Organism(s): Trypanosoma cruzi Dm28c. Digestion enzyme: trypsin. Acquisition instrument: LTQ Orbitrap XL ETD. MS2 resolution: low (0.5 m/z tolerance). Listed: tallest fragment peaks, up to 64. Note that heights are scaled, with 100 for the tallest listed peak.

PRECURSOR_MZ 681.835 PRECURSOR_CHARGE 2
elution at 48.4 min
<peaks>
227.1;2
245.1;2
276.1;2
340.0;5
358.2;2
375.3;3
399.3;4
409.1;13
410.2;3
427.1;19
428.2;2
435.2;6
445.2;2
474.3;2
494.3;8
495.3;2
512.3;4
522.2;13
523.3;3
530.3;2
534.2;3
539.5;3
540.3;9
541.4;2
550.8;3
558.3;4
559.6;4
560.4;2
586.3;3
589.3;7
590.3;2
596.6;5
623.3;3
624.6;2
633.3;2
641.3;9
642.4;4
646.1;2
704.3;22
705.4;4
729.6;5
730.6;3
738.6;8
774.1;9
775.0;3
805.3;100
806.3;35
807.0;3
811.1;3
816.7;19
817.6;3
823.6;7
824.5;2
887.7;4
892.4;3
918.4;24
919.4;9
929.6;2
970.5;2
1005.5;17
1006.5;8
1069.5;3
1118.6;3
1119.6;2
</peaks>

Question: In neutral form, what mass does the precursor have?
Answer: The expression (m/z − 1.00728) × 2 evaluates to 1361.655 Da.

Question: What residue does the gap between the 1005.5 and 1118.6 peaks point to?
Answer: The gap amounts to 113.1; the matching residue is leucine or isoleucine (L/I) at residue mass 113.1.

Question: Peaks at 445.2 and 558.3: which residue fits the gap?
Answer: The match is leucine or isoleucine (L/I): gap 113.1, residue mass 113.1.

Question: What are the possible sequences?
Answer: EDLSITDDVVEK
Confidence in the match: almost certain
Next best: n/a

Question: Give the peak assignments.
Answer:
mz,ion
805.3,y(7)
806.3,y(7) iso1
918.4,y(8)
704.3,y(6)
427.1,b(4)-H2O
1005.5,y(9)
919.4,y(8) iso1
540.3,b(5)-H2O
641.3,b(6)-H2O
1006.5,y(9) iso1
494.3,y(9)-H2O++
589.3,y(5)
642.4,b(6)-H2O iso1
558.3,b(5)
705.4,y(6) iso1
1118.6,y(10)
375.3,y(3)
1069.5,b(10)-H2O
530.3,a(5)
474.3,y(4)
428.2,b(4)-H2O iso1
445.2,b(4)
590.3,y(5) iso1
245.1,b(2)
541.4,b(5)-H2O iso1
227.1,b(2)-H2O
970.5,b(9)-H2O
276.1,y(2)
1119.6,y(10) iso1

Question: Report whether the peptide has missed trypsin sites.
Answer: No site was missed.

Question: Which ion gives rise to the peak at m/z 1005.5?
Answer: m/z: 1005.5 | Ion: y(9) | Description: the last 9 residues (SITDDVVEK), charge 1+

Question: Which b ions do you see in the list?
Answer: b2, b4 and b5.